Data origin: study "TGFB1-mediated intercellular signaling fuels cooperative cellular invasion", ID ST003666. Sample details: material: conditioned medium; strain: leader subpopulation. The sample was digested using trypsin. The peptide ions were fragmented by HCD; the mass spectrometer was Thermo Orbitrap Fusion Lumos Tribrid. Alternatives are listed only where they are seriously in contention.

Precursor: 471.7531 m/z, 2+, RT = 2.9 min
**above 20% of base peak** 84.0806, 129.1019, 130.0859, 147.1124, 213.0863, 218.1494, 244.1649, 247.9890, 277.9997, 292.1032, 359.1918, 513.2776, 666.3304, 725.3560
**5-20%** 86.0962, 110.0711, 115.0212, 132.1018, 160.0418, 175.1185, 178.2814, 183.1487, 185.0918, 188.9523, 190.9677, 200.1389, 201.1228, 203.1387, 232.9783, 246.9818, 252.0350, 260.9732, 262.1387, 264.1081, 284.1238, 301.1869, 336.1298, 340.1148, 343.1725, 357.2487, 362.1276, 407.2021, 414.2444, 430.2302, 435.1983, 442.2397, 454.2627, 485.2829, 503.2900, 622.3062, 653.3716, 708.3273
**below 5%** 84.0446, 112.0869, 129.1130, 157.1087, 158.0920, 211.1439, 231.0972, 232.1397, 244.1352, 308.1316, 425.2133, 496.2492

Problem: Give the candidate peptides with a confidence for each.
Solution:
  RGEVAPDAK, near certain, 99%

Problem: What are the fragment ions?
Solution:
* 147.1124 = y(1)
* 218.1494 = y(2)
* 430.2302 = y(4)
* 343.1725 = b(3)
* 442.2397 = b(4)
* 513.2776 = b(5)
* 725.3560 = b(7)
* 129.1019 = y(1)-H2O
* 130.0859 = y(1)-NH3
* 200.1389 = y(2)-H2O
* 201.1228 = y(2)-NH3
* 425.2133 = b(4)-NH3
* 496.2492 = b(5)-NH3
* 708.3273 = b(7)-NH3
* 129.1130 = a(1)
* 414.2444 = a(4)
* 485.2829 = a(5)
* 284.1238 = int. APD
* 84.0446 = imm. E-H2O
* 84.0806 = imm. K-NH3
* 112.0869 = imm. R-NH3

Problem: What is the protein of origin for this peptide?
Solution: Galectin-1 (LGALS1, P09382), residues 21 to 29.

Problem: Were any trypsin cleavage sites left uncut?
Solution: Yes; the enzyme missed 1, after R1.